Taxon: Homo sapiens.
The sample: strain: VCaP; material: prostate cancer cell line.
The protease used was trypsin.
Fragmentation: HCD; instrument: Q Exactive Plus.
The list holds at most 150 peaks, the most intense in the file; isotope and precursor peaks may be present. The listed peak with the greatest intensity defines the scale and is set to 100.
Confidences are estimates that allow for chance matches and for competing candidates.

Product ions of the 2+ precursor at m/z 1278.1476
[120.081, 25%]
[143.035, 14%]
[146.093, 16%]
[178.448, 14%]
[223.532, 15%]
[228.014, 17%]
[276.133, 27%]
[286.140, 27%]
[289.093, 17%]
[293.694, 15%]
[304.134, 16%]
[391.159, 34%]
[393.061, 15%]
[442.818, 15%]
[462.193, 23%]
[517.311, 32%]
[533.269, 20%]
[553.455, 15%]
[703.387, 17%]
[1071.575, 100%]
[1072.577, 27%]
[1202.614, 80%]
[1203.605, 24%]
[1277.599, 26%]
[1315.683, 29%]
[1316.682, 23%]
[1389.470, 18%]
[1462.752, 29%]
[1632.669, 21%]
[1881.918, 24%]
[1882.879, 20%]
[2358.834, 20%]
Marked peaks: 1071.575 y11, 1202.614 y12, 391.159 b3, 517.311 y5, 1315.683 y13, 1462.752 y14, 1072.577 y11 13C, 286.140 int DAV, 276.133 b2, 120.081 imm F, 1881.918 y18, 1316.682 y13 13C, 462.193 b4, 703.387 y7
Shortlist:
  FQDAVLANSFFIMPATVADATAVR (90%)
Elemental formula: C116H179N29O34S; Calculated mass: 2554.2890 Da; Mass error: -3.3 ppm; Bonds covered: 10 of 23; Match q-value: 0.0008; Taxon: Homo sapiens; Residues the ladder does not order: F1-Q2, V5-L6, A7-F10, P14-V17, A18-D19, A20-R24